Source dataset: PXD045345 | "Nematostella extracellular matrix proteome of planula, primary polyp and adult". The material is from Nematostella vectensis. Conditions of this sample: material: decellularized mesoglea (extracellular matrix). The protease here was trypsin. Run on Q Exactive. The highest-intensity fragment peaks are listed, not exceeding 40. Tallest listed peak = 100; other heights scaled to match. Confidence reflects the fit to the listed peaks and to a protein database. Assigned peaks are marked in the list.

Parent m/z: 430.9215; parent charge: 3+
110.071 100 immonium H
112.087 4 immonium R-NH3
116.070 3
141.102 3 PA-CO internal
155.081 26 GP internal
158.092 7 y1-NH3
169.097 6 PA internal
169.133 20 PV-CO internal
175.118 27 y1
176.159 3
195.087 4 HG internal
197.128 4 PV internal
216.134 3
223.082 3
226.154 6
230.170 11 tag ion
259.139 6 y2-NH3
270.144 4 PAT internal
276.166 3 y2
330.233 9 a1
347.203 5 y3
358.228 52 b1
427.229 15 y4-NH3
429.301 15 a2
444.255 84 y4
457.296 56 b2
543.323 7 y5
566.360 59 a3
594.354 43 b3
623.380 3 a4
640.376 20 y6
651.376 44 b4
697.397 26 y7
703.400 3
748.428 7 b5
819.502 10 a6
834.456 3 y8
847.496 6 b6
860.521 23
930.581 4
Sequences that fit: {"[TMT6plex]-QVHGPVPATR": "99%"}
Formula: C54[13C]4H96N17[15N]O15; Error: +1.5 ppm; Share of listed intensity explained: 94%; Cleavages seen: 9 of 9; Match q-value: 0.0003; Protein: Uncharacterized protein (NEMVEDRAFT_v1g238906, A7RKB8); Location: 9-18